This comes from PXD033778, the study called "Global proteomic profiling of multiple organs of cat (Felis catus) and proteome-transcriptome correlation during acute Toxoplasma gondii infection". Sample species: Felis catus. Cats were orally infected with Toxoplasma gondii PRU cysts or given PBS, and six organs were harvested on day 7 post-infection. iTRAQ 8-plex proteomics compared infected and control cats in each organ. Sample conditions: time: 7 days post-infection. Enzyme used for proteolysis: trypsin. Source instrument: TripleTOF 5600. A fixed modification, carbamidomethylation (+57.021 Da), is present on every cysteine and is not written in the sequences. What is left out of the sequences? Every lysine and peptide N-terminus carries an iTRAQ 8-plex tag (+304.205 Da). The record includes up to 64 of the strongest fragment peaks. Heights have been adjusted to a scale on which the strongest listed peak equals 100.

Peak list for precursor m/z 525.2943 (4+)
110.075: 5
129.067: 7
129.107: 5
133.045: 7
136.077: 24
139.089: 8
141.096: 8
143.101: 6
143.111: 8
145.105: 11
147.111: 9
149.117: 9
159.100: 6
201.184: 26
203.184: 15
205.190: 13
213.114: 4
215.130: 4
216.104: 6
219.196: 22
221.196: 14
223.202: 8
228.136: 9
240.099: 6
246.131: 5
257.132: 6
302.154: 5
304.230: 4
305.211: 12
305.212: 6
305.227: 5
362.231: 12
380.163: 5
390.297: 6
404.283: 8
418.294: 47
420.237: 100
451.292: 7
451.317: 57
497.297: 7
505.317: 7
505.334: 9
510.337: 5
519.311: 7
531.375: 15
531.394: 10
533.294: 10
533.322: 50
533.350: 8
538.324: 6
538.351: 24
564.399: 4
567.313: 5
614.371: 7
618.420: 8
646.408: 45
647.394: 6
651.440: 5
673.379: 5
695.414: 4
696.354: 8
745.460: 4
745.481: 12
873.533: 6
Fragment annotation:
* 133.045 = immonium C(cam)
* 305.212 = whole tag
* 420.237 = b1
* 451.317 = y1
* 505.334 = a2
* 533.322 = b2
* 538.351 = y2
* 618.420 = a3
* 646.408 = b3
* 651.440 = y3
* 745.481 = b4
* 873.533 = b5
Candidate peptides:
  DLLVQQASQCLSK - confident, 99%
Formula: C76[13C]14H156N24[15N]2O28S | Mass error: -11.1 ppm | Matched intensity: 41% | Backbone bonds with an ion: 8 of 12 | Source protein: Uncharacterized protein (HNRNPUL2, A0ABI7YLJ9) | Order taken from the database: Q6-C10